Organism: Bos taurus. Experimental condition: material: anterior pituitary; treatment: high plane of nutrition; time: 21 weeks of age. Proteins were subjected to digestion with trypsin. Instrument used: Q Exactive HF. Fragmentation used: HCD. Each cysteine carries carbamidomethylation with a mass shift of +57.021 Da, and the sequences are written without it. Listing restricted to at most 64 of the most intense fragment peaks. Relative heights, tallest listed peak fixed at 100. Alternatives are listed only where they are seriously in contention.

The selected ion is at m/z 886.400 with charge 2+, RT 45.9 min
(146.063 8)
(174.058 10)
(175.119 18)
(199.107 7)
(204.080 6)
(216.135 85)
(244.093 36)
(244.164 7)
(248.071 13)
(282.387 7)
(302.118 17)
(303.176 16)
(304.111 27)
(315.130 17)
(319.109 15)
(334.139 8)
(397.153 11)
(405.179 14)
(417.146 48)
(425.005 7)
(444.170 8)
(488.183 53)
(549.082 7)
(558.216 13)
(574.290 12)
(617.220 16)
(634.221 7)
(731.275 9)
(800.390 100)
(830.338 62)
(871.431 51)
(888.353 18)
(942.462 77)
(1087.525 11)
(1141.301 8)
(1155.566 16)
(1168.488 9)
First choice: [Acetyl]-MQDAENVAAPEAAEQR
Chance of being right: 99%
Other candidates: nothing close
Molecular formula: C71H114N22O29S | Intensity explained: 67% | Bond coverage: 12 of 15 | Protein's organism: Bos taurus | Precursor neutral mass: 1770.785 Da
Peak assignments: y7 = 800.390, y9 = 942.462, b7 = 830.338, b4 = 488.183, y8 = 871.431, b3 = 417.146, internal-QD = 244.093, y1 = 175.119, internal-QDA = 315.130, b2 = 302.118, y11 = 1155.566, b5 = 617.220, y2 = 303.176, y5 = 574.290, b1 = 174.058, b6 = 731.275, internal-QDAE = 444.170, a1 = 146.063